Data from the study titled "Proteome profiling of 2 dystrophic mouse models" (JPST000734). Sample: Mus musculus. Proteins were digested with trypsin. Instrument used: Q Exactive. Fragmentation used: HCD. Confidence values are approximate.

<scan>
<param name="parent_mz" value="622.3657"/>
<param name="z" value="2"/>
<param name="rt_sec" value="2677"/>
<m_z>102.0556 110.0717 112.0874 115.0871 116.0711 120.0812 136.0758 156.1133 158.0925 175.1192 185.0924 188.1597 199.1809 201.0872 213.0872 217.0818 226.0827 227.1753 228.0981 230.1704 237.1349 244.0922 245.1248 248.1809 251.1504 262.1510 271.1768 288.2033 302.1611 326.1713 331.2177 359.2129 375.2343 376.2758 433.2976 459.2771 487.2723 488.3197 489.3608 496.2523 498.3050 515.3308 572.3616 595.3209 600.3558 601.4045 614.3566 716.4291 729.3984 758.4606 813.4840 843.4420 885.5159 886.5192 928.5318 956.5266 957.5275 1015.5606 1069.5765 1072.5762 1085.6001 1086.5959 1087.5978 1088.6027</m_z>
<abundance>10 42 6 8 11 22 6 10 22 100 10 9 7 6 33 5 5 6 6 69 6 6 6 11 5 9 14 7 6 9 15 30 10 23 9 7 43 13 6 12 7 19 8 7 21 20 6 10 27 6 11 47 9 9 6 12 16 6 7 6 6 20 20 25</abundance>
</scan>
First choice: [TMT6plex]-EQIENLLR (near certain)
Formula: C51[13C]4H95N14[15N]O17; Calculated monoisotopic mass: 1242.7135 Da; Precursor error: +2.7 ppm; Intensity explained: 50%; Cleavages seen: 7 of 7; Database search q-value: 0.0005; Order not fixed by the main ion series: none
Peak identities:
* 175.1192 = y1
* 288.2033 = y2
* 515.3308 = y4
* 885.5159 = y7
* 359.2129 = b1
* 487.2723 = b2
* 600.3558 = b3
* 729.3984 = b4
* 843.4420 = b5
* 956.5266 = b6
* 158.0925 = y1-NH3
* 271.1768 = y2-NH3
* 498.3050 = y4-NH3
* 331.2177 = a1
* 459.2771 = a2
* 572.3616 = a3
* 928.5318 = a6
* 102.0556 = E immonium
* 112.0874 = R-NH3 immonium
* 230.1704 = whole tag
* 886.5192 = y7 isotope